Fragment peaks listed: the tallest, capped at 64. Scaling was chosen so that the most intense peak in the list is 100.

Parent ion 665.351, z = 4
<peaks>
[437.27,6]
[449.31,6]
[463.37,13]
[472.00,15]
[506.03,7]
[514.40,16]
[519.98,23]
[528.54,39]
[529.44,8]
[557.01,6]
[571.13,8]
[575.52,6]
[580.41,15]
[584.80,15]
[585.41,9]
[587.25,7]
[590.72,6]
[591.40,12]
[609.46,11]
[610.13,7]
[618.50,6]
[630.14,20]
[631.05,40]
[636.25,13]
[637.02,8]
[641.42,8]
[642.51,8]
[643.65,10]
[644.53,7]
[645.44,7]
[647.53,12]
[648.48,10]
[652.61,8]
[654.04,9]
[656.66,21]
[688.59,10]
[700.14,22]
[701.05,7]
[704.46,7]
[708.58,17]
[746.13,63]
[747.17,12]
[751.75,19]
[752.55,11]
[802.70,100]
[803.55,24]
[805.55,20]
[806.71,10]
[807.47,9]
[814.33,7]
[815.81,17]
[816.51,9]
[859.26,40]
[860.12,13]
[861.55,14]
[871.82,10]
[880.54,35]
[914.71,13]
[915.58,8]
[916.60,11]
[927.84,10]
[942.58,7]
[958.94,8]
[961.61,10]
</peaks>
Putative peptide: SNKHIYAQIIDDNK[Carbamidomethyl]GVTLAQASSK [low, 60%]; alternatively SNKHIYAQIIDD[Carbamidomethyl]NKGVTLAQASSK [very low, 10%]; alternatively another sequence or form [very low, 30%]
Localization is not certain.
Fragment ions for the leading candidate: 802.70 [y15²⁺] | 746.13 [y14²⁺] | 631.05 [y12²⁺] | 859.26 [y16²⁺] | 528.54 [b9²⁺] | 700.14 [b12²⁺] | 805.55 [y8] | 580.41 [b5] | 472.00 [b8²⁺] | 591.40 [y6] | 927.84 [b16²⁺] | 688.59 [y13²⁺] | 961.61 [y10] | 806.71 [y8 iso1] | 642.51 [b11²⁺] | 704.46 [y7] | 942.58 [b8] | 449.31 [b4-H2O]

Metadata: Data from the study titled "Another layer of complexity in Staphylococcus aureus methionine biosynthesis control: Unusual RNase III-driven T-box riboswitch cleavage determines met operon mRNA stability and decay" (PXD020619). The origin of the sample is Staphylococcus aureus subsp. aureus str. Newman. The sample: strain: Newman; material: cells; medium: chemically defined medium without methionine; treatment: methionine addition after methionine deprivation; dose: 10 mM methionine; time: 60 min after methionine addition; method: Orbitrap Elite, label-free. The proteins were cleaved with trypsin. The data were collected using CID fragmentation. MS2 resolution: low (0.5 m/z tolerance).